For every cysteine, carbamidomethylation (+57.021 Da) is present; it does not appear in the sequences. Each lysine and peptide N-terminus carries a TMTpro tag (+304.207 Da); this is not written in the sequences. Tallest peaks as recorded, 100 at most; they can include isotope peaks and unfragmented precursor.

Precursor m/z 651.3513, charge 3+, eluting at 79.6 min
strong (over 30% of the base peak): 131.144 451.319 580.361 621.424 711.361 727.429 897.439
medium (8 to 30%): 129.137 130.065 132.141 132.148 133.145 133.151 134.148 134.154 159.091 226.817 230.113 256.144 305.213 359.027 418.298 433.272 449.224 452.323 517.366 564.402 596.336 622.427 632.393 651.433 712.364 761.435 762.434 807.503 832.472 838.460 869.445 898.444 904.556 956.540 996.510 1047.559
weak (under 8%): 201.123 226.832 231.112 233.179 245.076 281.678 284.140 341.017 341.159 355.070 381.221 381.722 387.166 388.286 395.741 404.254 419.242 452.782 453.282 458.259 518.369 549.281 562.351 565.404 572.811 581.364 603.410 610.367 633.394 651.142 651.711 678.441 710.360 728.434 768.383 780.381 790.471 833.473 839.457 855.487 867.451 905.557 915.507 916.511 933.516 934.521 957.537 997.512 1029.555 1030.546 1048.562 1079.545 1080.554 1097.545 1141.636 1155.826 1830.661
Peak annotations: y1 +K (451.32) | y2 +E (580.36) | y3 +F (727.43) | y4 +Q (855.49) | y5 +T (956.54) | b1 +Q (433.27) | b2 +Y (596.34) | b3 +D (711.36) | b4 +W (897.44) | b5 +V (996.51) | y2-H2O (562.35) | y2-H2O^2 (281.68) | y4-NH3 (838.46) | y4-H2O^2 (419.24) | b6-H2O (1079.55) | a4 (869.45) | internal-VT (201.12) | internal-TQ (230.11) | immonium W (159.09) | cleaved tag (305.21) | tag reporter (129.14) | tag reporter (131.14) | tag reporter (132.14) | tag reporter (132.15) | tag reporter (133.15) | tag reporter (133.15) | tag reporter (134.15) | tag reporter (134.15) | y1 iso1 (452.32) | y2 iso1 (581.36) | b3 iso1 (712.36) | y3 iso1 (728.43) | y4-NH3 iso1 (839.46) | b4 iso1 (898.44) | y5 iso1 (957.54) | b5 iso1 (997.51) | b6-H2O iso1 (1080.55)
Proposed peptide: QYDWVTQFEK 99%
Explained intensity: 62% | Backbone bonds with an ion: 9 of 9 | Precursor neutral mass: 1951.032 Da | Residues whose order the peaks leave open: none
Probably co-isolated: IVDEATNPWGIK, charge 3, m/z 651.04; its peaks: b2 (517.37) | y2 (564.40) | y3 (621.42) | b3 (632.39) | b4 (761.44) | y4 (807.50) | b5 (832.47) | y5 (904.56) | b6 (933.52) | b7 (1047.56)

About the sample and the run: The proteins had been digested by trypsin. These spectra were measured on Orbitrap Fusion Lumos.